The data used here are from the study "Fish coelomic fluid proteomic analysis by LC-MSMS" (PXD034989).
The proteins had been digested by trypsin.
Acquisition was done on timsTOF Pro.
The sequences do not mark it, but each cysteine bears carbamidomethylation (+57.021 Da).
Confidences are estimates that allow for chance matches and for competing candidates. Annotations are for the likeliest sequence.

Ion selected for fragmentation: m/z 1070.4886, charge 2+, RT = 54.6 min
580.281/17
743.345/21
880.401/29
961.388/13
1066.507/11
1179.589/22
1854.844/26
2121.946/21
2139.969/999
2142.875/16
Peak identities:
580.281: y5
743.345: y6
880.401: y7
961.388: b9
1066.507: y9
1179.589: y10
1854.844: y16
2139.969: precursor
Putative IDs:
  GDITCEEGVISVHYANYGR, 90%
Modified residues: only the fixed ones
Chemical formula: C91H138N26O32S
Monoisotopic mass: 2138.9691 Da
Matched intensity: 97%
Bond coverage: 6 of 18
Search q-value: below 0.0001
Observed mass: 2138.963 Da
Order not shown by the fragments: G1-I3, T4-V9, S11-V12, A15-R19